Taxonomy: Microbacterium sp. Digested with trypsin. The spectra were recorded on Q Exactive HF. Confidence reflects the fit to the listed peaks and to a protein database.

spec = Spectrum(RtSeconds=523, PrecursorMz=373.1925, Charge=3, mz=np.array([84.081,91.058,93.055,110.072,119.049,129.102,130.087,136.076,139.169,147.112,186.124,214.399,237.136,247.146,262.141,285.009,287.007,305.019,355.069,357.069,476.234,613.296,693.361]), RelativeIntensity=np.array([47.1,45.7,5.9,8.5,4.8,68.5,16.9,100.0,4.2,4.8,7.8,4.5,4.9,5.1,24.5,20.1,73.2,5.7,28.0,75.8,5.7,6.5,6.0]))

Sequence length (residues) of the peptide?
9 residues.

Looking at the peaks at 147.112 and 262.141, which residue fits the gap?
The residue mass of aspartate (D) is 115.027, which matches the gap of 115.029.

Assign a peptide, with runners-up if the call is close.
YKNVHVDDK
Confidence: almost certain, 99%

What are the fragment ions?
136.076 imm(Y), 129.102 y1-H2O, 84.081 imm(K-NH3), 262.141 y2, 130.087 y1-NH3, 110.072 imm(H), 613.296 y5, 476.234 y4, 147.112 y1

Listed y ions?
y1, y2, y4 and y5.

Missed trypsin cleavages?
1 altogether: after K2.